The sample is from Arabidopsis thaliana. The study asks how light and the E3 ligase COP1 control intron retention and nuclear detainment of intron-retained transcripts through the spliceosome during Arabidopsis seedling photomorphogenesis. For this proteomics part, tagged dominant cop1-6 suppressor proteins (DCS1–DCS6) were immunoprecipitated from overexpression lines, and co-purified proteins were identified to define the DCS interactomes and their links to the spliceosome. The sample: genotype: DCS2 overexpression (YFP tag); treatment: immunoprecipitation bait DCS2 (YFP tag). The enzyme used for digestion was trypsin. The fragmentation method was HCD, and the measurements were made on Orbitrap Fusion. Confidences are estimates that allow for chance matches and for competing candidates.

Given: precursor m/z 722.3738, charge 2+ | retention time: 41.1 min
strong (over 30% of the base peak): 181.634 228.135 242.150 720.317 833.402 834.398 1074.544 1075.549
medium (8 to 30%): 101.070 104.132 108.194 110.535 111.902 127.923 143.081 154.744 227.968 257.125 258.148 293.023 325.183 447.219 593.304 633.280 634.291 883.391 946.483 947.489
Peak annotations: 447.22 is y(4) | 633.28 is y(6) +GE | 720.32 is y(7) +S | 833.40 is y(8) +L | 946.48 is y(9) +I | 1074.54 is y(11) +GA | 143.08 is b(2) +AA | 242.15 is b(3) +V | 258.15 is y(2)-H2O | 257.13 is internal-QGA | 101.07 is imm(Q) | 947.49 is y(9) iso1
Suggested sequence: AAVQGAILSGEGNEK (confidence 99%)
Modified residues: none
Precursor error: -2.4 ppm
Intensity explained: 45%
Cleavages seen: 8 of 14
Observed mass: 1442.733 Da
Peptide ends: one end was not made by the enzyme